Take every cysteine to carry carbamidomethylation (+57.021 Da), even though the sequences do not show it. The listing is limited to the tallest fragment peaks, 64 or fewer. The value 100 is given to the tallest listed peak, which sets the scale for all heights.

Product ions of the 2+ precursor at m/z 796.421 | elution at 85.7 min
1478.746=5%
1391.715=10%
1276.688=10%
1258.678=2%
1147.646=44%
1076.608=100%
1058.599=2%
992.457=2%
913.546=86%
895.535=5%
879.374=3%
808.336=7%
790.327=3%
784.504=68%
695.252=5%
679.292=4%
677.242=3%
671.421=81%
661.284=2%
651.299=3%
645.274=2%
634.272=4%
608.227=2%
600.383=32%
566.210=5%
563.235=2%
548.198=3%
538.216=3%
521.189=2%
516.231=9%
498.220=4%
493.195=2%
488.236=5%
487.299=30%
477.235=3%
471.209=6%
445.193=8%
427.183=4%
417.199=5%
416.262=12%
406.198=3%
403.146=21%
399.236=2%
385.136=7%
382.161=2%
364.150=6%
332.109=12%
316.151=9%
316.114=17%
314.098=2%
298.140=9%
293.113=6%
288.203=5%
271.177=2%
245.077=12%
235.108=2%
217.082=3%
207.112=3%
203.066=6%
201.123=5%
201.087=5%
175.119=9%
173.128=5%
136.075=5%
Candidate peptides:
1. LSDEAYEIALAQIR, probability 0.99
Modifications: none; Intensity explained: 94%; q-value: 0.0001; Organism: Pisum sativum; Residues whose order the peaks leave open: none
Peak annotations: 136.08: Imm-Y; 173.13: a2; 175.12: y1; 201.09: int(EA); 201.12: b2; 203.07: int(SD); 207.11: int(AY-CO); 217.08: int(DE-CO); 235.11: int(AY); 245.08: int(DE); 271.18: y2-NH3; 288.20: y2; 293.11: int(YE); 298.14: b3-H2O; 314.10: int(SDE-H2O); 316.11: int(DEA); 316.15: b3; 332.11: int(SDE); 364.15: int(EAY); 399.24: y3-NH3; 403.15: int(SDEA); 406.20: int(YEI); 416.26: y3; 417.20: a4; 427.18: b4-H2O; 445.19: b4; 477.24: int(AYEI); 487.30: y4; 488.24: a5; 493.20: int(EAYE); 498.22: b5-H2O; 516.23: b5; 600.38: y5; 651.30: a6; 661.28: b6-H2O; 671.42: y6; 679.29: b6; 784.50: y7; 790.33: b7-H2O; 808.34: b7; 895.54: y8-H2O; 913.55: y8; 992.46: b9; 1058.60: y9-H2O; 1076.61: y9; 1147.65: y10; 1258.68: y11-H2O; 1276.69: y11; 1391.72: y12; 1478.75: y13

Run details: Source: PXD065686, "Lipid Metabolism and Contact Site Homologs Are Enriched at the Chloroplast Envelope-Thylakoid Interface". Organism of origin: Lathyrus oleraceus. Sample conditions: material: chloroplast membrane fraction; extract: sucrose gradient membrane fraction, in-gel tryptic digest. Enzyme: trypsin. The mass spectrometer used for acquisition was Orbitrap Eclipse.